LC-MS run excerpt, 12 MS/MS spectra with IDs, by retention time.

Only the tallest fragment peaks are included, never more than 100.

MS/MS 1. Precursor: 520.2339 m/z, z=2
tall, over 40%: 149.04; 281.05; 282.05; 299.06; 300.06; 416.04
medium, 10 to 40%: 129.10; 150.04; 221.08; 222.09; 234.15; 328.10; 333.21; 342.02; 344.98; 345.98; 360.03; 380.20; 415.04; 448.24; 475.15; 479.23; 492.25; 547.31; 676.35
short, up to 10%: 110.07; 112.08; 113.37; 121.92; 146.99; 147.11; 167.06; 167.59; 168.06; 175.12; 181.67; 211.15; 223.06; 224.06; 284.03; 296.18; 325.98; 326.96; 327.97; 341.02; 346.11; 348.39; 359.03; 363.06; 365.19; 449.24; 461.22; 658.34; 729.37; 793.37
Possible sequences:
1. ESM[Oxidation]EVDVSK (fairly high)
Cleavages seen: 6 of 8; Species: Mycobacterium tuberculosis; Measured neutral mass: 1038.453 Da
Peak labels:
- 129.10: y(1)-H2O
- 147.11: y(1)
- 234.15: y(2)
- 333.21: y(3)
- 346.11: b(3)-H2O
- 448.24: y(4)
- 475.15: b(4)-H2O
- 547.31: y(5)
- 676.35: y(6)

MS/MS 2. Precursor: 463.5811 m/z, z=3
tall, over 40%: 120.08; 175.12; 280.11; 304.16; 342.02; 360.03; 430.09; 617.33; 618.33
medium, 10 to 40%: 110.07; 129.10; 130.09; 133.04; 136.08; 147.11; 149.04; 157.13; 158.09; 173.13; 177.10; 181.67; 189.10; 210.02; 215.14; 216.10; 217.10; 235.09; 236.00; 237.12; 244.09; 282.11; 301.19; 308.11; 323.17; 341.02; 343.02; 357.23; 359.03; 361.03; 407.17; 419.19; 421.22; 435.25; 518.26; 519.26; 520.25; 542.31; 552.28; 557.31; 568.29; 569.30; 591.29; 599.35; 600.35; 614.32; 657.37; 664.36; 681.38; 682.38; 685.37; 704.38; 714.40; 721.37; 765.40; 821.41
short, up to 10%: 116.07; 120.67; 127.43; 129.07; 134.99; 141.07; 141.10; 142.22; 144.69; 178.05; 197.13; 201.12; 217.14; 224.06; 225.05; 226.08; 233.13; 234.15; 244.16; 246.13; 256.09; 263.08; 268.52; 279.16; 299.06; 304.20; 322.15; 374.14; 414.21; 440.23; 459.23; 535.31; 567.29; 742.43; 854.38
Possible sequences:
1. RYAEALAGPGVER (high)
Cleavages seen: 7 of 12; Species: Mycobacterium tuberculosis; Measured neutral mass: 1387.721 Da
Peak labels:
- 136.08: Imm-Y
- 158.09: y(1)-NH3
- 175.12: y(1)
- 279.16: y(5)(2+)
- 304.16: y(2)
- 435.25: y(9)(2+)
- 520.25: b(4)
- 557.31: y(5)
- 591.29: b(5)
- 614.32: y(6)
- 685.37: y(7)
- 704.38: b(6)
Likely also present: C[Carbamidomethyl]FVVDER, 2+, precursor 462.72. Ions: b(2) 308.11, b(3) 407.17, y(3) 419.19, y(4) 518.26, y(5) 617.33

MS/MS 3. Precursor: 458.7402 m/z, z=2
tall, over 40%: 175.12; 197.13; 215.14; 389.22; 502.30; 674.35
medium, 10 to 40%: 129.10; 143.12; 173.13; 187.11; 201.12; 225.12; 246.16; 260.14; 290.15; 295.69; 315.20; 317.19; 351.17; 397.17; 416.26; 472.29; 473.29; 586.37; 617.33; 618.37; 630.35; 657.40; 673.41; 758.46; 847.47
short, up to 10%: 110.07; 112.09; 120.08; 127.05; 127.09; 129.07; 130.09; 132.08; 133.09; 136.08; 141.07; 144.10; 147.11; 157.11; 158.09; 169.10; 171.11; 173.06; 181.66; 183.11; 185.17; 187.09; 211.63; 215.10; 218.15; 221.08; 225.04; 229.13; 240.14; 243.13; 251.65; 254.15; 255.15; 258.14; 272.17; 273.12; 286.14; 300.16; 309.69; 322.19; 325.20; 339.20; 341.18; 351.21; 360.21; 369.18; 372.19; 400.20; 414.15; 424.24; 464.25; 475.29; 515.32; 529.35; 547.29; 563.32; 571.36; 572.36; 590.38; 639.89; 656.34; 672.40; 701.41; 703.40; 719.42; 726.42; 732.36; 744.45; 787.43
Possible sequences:
1. ELGDLVDR (high)
Cleavages seen: 7 of 7; Species: Mycobacterium tuberculosis; Measured neutral mass: 915.466 Da
Peak labels:
- 112.09: Imm-R-NH3
- 143.12: internal LG-CO
- 157.11: y(1)-H2O
- 158.09: y(1)-NH3
- 171.11: internal LG
- 173.06: internal GD
- 175.12: y(1)
- 187.11: internal VD-CO
- 215.10: internal VD
- 215.14: a(2)
- 225.12: b(2)-H2O
- 243.13: b(2)
- 251.65: y(4)(2+)
- 273.12: y(2)-NH3
- 290.15: y(2)
- 300.16: y(5)-H2O(2+)
- 372.19: y(3)-NH3
- 389.22: y(3)
- 397.17: b(4)-H2O
- 502.30: y(4)
- 617.33: y(5)
- 656.34: y(6)-H2O
- 674.35: y(6)
- 787.43: y(7)

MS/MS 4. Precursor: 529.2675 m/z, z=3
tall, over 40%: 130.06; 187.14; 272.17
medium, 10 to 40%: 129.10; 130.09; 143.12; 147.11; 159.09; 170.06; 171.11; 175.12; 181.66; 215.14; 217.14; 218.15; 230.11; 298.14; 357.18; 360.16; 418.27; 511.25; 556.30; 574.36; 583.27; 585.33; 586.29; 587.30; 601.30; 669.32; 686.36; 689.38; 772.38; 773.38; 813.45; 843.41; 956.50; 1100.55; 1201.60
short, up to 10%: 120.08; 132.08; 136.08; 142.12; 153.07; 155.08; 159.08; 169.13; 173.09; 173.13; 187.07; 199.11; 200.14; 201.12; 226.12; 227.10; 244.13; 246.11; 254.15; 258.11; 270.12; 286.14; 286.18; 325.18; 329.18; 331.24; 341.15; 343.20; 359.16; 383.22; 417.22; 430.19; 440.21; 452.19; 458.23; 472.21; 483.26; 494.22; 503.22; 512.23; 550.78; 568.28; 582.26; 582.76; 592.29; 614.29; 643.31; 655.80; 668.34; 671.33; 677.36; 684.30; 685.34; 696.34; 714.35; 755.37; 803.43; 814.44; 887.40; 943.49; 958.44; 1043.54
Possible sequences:
1. TIMAPEAVGESLDPR (high)
Cleavages seen: 7 of 14; Species: Mycobacterium tuberculosis; Measured neutral mass: 1584.781 Da
Peak labels:
- 175.12: y(1)
- 187.14: a(2)
- 215.14: b(2)
- 272.17: y(2)
- 286.14: internal VGE
- 298.14: internal APE
- 357.18: internal EAVG
- 417.22: b(4)
- 483.26: y(4)-NH3
- 643.31: b(6)
- 686.36: a(7)
- 696.34: b(7)-H2O
- 714.35: b(7)
- 755.37: y(7)-H2O
- 773.38: y(7)
- 943.49: y(9)

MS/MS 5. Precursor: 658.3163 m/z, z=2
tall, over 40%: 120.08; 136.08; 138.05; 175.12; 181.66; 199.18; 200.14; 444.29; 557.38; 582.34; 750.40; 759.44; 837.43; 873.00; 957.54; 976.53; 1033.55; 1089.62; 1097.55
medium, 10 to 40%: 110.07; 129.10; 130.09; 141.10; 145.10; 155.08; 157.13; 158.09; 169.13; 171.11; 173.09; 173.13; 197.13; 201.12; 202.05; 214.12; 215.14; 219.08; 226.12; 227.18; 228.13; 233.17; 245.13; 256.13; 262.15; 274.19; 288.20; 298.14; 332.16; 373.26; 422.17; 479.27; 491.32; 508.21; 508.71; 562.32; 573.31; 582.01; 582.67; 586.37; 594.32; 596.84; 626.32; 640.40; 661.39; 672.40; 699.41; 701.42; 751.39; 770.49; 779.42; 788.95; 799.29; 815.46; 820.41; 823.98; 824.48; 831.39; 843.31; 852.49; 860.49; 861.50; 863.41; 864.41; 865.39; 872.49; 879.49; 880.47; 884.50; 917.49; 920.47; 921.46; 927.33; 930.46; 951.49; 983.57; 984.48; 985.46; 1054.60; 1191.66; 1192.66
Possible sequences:
1. AM[Oxidation]LM[Oxidation]SPMSFLR (high)
Cleavages seen: 6 of 10; Species: Mycobacterium tuberculosis; Measured neutral mass: 1314.618 Da
Peak labels:
- 120.08: Imm-F
- 155.08: b(2)-CH4SO
- 158.09: y(1)-NH3
- 175.12: y(1)
- 219.08: b(2)
- 288.20: y(2)
- 332.16: b(3)
- 626.32: precursor-CH4SO(2+)
- 750.40: y(6)
- 820.41: y(7)-NH3
- 837.43: y(7)
- 920.47: y(8)-CH4SO
- 984.48: y(8)
- 1033.55: y(9)-CH4SO
- 1097.55: y(9)
Likely also present: NIPAGTLIHAVELRPGGGAK, 3+, precursor 657.71. Ions: b(2) 228.13, y(9) 884.50, y(10) 983.57, y(11) 1054.60, y(12) 1191.66

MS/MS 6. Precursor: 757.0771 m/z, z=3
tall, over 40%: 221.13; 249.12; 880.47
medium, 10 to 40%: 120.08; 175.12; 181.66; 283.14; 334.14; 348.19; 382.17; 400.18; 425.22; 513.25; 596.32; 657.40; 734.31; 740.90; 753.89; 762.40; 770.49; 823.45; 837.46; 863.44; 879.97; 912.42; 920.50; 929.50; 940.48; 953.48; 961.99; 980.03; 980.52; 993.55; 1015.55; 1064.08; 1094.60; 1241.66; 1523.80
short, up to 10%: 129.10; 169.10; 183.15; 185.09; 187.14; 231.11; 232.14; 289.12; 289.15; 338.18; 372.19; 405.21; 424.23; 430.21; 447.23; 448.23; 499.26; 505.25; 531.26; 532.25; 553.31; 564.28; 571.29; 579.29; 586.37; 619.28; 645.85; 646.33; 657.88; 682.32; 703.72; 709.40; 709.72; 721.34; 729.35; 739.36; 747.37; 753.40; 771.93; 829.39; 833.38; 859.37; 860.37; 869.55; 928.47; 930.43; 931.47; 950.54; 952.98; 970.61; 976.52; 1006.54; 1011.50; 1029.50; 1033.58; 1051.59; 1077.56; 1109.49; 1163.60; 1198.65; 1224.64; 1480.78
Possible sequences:
1. AAPATVSELDRQLSLNESVLR (fairly high)
Cleavages seen: 8 of 20; Species: Mycobacterium tuberculosis; Measured neutral mass: 2268.209 Da
Peak labels:
- 175.12: y(1)
- 657.88: y(11)(2+)
- 709.72: y(19)(3+)
- 771.93: y(13)(2+)
- 879.97: y(15)(2+)
- 920.50: y(16)-H2O(2+)
- 929.50: y(16)(2+)
- 980.03: y(17)(2+)
- 1006.54: y(18)-H2O(2+)
- 1015.55: y(18)(2+)
- 1064.08: y(19)(2+)

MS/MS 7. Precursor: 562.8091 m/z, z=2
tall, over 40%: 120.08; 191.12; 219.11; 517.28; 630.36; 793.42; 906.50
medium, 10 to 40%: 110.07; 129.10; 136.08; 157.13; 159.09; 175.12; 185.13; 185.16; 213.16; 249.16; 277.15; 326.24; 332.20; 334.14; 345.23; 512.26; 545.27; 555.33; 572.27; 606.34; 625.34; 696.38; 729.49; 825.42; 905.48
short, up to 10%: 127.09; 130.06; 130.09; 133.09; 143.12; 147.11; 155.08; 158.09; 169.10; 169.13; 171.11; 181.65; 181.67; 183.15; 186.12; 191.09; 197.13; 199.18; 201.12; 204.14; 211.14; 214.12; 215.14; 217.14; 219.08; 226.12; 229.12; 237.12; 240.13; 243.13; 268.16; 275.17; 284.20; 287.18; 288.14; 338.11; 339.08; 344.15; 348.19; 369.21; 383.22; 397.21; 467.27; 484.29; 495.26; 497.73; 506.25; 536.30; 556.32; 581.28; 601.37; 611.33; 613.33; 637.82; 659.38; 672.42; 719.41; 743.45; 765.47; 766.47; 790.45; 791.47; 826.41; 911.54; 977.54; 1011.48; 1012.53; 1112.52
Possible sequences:
1. FAIYLGDLGR (high)
Cleavages seen: 7 of 9; Species: Mycobacterium tuberculosis; Measured neutral mass: 1123.604 Da
Peak labels:
- 120.08: Imm-F
- 136.08: Imm-Y
- 143.12: internal LG-CO
- 157.13: internal AI-CO
- 158.09: y(1)-NH3
- 171.11: internal LG
- 175.12: y(1)
- 185.13: internal AI
- 191.12: a(2)
- 201.12: internal DL-CO
- 219.11: b(2)
- 229.12: internal DL
- 249.16: internal IY-CO
- 277.15: internal IY
- 332.20: b(3)
- 345.23: y(3)
- 348.19: internal AIY
- 397.21: y(7)(2+)
- 467.27: a(4)
- 495.26: b(4)
- 517.28: y(5)
- 613.33: y(6)-NH3
- 630.36: y(6)
- 793.42: y(7)
- 906.50: y(8)
- 977.54: y(9)
Likely also present: M[Oxidation]ALELTWEALEHAR, 3+, precursor 562.62. Ions: b(2) 219.08, y(3) 383.22, y(4) 512.26, y(6) 696.38, y(7) 825.42

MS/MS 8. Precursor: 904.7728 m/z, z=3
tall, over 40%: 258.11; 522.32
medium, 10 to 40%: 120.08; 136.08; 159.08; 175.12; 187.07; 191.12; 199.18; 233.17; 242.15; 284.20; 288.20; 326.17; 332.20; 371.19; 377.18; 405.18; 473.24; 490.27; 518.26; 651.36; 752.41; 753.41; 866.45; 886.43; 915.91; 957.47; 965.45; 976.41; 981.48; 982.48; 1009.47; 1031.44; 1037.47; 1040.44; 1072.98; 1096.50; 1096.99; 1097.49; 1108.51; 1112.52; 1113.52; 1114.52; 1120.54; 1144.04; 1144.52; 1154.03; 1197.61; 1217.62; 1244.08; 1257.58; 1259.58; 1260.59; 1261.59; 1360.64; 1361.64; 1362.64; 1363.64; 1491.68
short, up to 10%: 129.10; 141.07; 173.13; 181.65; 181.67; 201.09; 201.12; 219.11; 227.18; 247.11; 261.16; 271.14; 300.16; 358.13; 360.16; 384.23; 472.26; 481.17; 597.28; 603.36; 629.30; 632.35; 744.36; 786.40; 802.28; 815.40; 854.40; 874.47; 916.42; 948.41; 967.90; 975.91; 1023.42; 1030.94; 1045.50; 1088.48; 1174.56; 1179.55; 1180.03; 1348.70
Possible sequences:
1. LIGAAAAAGSVGQADAMHYAAAFSEAYK (high)
Cleavages seen: 16 of 27; Species: Mycobacterium tuberculosis; Measured neutral mass: 2711.297 Da
Peak labels:
- 120.08: Imm-F
- 129.10: y(1)-H2O
- 136.08: Imm-Y
- 199.18: a(2)
- 227.18: b(2)
- 284.20: b(3)
- 597.28: y(5)
- 629.30: y(11)(2+)
- 744.36: y(6)
- 815.40: y(7)
- 886.43: y(8)
- 915.91: y(17)(2+)
- 957.47: y(9)
- 965.45: y(18)(2+)
- 1037.47: y(20)(2+)
- 1072.98: y(21)(2+)
- 1108.51: y(22)(2+)
- 1120.54: y(10)
- 1144.04: y(23)(2+)
- 1179.55: y(24)(2+)
- 1257.58: y(11)
Likely also present: GEAFLLQGGDC[Carbamidomethyl]AETFMDNTEPHIR, 3+, precursor 903.41. Ions: y(1) 175.12, b(2) 187.07, b(3) 258.11, y(2) 288.20, b(4) 405.18, b(5) 518.26, y(4) 522.32, y(5) 651.36, y(6) 752.41, y(7) 866.45, y(8) 981.48, y(9) 1112.52, y(11) 1360.64

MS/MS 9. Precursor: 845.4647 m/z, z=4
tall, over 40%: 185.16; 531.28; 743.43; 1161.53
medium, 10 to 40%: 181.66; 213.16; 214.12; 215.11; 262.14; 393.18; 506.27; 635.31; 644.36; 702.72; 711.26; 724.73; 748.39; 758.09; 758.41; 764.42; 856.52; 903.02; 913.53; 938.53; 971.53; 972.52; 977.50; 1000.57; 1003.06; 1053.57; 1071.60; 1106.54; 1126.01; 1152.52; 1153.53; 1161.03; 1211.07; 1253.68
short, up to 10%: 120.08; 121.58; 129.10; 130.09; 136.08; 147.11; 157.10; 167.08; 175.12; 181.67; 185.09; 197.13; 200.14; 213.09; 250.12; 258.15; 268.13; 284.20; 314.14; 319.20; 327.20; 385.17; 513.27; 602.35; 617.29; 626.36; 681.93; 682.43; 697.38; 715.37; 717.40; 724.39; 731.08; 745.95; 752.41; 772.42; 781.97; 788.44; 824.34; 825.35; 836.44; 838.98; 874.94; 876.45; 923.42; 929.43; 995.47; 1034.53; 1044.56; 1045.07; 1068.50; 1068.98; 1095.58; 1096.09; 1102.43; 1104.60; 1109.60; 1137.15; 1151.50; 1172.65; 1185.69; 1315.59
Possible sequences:
1. VNIKPLEDKILVQANEAETTTASGLVIPDTAK (high)
Cleavages seen: 18 of 31; Species: Mycobacterium tuberculosis; Measured neutral mass: 3377.830 Da
Peak labels:
- 129.10: y(1)-H2O
- 130.09: y(1)-NH3
- 147.11: y(1)
- 200.14: y(2)-H2O
- 214.12: b(2)
- 258.15: internal SGL
- 314.14: internal PDT
- 319.20: y(3)
- 327.20: b(3)
- 385.17: internal PDTA
- 513.27: y(5)-H2O
- 531.28: y(5)
- 602.35: b(16)(3+)
- 626.36: y(6)-H2O
- 644.36: y(6)
- 681.93: b(12)(2+)
- 682.43: b(12)(2+)+i
- 702.72: b(19)(3+)
- 743.43: y(7)
- 745.95: b(13)(2+)
- 856.52: y(8)
- 903.02: b(16)(2+)
- 913.53: y(9)
- 938.53: b(17)(2+)
- 1000.57: y(10)
- 1003.06: b(18)(2+)
- 1044.56: b(19)-H2O(2+)
- 1045.07: b(19)-NH3(2+)
- 1053.57: b(19)(2+)
- 1071.60: y(11)
- 1095.58: b(20)-NH3(2+)
- 1096.09: b(20)-NH3(2+)+i
- 1172.65: y(12)
Likely also present: IVADEEEHIDYLETQLELMDK, 3+, precursor 845.07. Ions: b(2) 213.16, y(2) 262.14, b(3) 284.20, y(3) 393.18, y(4) 506.27, y(5) 635.31, y(6) 748.39, y(7) 876.45, y(8) 977.50, y(9) 1106.54

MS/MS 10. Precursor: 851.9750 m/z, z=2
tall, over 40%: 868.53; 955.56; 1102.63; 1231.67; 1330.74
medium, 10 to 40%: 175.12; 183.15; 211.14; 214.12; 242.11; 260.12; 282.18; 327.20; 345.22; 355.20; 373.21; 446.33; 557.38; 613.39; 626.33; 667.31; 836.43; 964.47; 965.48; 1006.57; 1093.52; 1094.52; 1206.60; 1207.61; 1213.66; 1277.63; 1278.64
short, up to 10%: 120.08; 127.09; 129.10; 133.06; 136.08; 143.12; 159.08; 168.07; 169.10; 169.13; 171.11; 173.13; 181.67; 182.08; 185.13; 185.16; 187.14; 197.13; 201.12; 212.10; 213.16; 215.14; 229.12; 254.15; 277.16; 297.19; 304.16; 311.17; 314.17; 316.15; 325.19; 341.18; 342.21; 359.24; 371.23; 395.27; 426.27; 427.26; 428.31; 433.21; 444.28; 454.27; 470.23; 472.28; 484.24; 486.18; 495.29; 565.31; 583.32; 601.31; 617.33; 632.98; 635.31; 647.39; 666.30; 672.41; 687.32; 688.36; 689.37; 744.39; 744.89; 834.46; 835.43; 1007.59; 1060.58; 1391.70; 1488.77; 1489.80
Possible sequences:
1. TGTIVEFSPVDVVALR (high)
Cleavages seen: 11 of 15; Species: Mycobacterium tuberculosis; Measured neutral mass: 1701.935 Da
Peak labels:
- 120.08: Imm-F
- 143.12: internal VA-CO
- 159.08: b(2)
- 169.13: internal PV-CO
- 171.11: internal VA
- 175.12: y(1)
- 185.13: internal AL
- 185.16: internal IV-CO
- 187.14: internal TI-CO
- 197.13: internal PV
- 201.12: internal VE-CO
- 213.16: internal IV
- 215.14: internal TI
- 229.12: internal VE
- 242.11: b(3)-H2O
- 260.12: b(3)
- 314.17: internal VDV
- 355.20: b(4)-H2O
- 359.24: y(3)
- 373.21: b(4)
- 444.28: a(5)
- 454.27: b(5)-H2O
- 472.28: b(5)
- 557.38: y(5)
- 583.32: b(6)-H2O
- 601.31: b(6)
- 672.41: y(6)
- 868.53: y(8)
- 955.56: y(9)
- 1102.63: y(10)
- 1213.66: y(11)-H2O
- 1231.67: y(11)
- 1330.74: y(12)
Likely also present: VNPLALEEFAALEER, 2+, precursor 850.95. Ions: b(2) 214.12, y(2) 304.16, b(3) 311.17, y(3) 433.21, b(5) 495.29, y(5) 617.33, y(6) 688.36, y(7) 835.43, y(8) 964.47, y(9) 1093.52, y(10) 1206.60, y(11) 1277.63

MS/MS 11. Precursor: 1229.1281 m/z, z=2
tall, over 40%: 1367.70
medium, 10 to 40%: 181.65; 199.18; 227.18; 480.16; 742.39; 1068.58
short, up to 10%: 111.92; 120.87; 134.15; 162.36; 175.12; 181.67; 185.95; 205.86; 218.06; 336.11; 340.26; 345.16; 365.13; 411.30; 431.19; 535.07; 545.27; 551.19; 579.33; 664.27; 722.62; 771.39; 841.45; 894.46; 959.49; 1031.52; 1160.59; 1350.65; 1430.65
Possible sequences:
1. IILAC[Carbamidomethyl]GFDSIPSDLNVYQLYR (fairly high)
Cleavages seen: 9 of 20; Species: Mycobacterium tuberculosis; Measured neutral mass: 2456.242 Da
Peak labels:
- 175.12: y(1)
- 199.18: a(2)
- 218.06: internal C[Carbamidomethyl]G
- 227.18: b(2)
- 340.26: b(3)
- 345.16: internal LAC[Carbamidomethyl]
- 365.13: internal C[Carbamidomethyl]GF
- 411.30: b(4)
- 480.16: internal C[Carbamidomethyl]GFD
- 579.33: y(4)
- 742.39: y(5)
- 841.45: y(6)
- 1068.58: y(8)
- 1367.70: y(11)

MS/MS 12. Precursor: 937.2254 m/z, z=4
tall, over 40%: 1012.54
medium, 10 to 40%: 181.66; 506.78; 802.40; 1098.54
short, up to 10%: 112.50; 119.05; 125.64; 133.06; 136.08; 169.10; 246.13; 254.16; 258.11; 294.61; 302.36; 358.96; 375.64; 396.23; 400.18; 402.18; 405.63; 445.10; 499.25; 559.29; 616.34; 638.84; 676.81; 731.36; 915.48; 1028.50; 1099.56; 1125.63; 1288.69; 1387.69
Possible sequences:
1. VNGEVVADTAAALC[Carbamidomethyl]LQEASYPAVQYIPLADVVQDR (fairly high)
Cleavages seen: 10 of 34; Species: Mycobacterium tuberculosis; Measured neutral mass: 3744.872 Da
Peak labels:
- 136.08: Imm-Y
- 169.10: internal PA
- 258.11: internal QE
- 396.23: internal PAVQ
- 400.18: b(4)
- 402.18: internal C[Carbamidomethyl]LQ
- 499.25: b(5)
- 506.78: y(9)(2+)
- 559.29: internal PAVQY
- 616.34: y(5)
- 731.36: y(6)
- 802.40: y(7)
- 915.48: y(8)
- 1012.54: y(9)
- 1098.54: b(12)
- 1125.63: y(10)
- 1288.69: y(11)

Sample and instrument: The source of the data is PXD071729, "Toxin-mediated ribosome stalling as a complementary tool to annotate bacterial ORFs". Taxon: Mycobacterium tuberculosis H37Rv. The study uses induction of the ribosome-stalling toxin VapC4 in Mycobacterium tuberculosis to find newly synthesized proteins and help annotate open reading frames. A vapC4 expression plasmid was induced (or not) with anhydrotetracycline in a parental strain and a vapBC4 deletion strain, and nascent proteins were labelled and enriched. Digestion protease: trypsin. These spectra were measured on Orbitrap Eclipse.